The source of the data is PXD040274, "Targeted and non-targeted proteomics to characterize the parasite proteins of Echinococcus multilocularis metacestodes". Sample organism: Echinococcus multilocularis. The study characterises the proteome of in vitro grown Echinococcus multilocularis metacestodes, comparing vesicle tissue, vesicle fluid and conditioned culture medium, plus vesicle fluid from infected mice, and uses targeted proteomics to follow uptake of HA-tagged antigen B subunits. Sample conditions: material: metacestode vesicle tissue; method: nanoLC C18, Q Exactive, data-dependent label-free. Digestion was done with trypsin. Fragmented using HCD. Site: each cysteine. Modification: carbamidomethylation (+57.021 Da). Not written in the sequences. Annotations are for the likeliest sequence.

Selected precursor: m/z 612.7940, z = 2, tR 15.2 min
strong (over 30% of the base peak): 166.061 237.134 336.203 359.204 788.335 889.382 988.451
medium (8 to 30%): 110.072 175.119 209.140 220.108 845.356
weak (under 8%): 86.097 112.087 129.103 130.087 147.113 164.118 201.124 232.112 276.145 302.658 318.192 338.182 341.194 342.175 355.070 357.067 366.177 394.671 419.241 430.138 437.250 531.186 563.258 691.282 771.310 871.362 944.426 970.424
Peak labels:
mz,ion
175.119,y1
359.204,y3
691.282,y6
788.335,y7
394.671,y7^2
889.382,y8
988.451,y9
563.258,y10^2
237.134,b2
336.203,b3
437.250,b4
341.194,y3-18
342.175,y3-17
771.310,y7-17
318.192,b3-18
419.241,b4-18
209.140,a2
201.124,internal VT
338.182,internal HVT
430.138,internal PGCD
110.072,H immonium
112.087,R-17 immonium
Proposed peptide: VHVTPGCDPSR
Probability correct: 0.99
Mass error: +1.4 ppm | Bonds covered: 7 of 10 | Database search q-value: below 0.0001 | Taxon: Echinococcus multilocularis | Precursor neutral mass: 1223.573 Da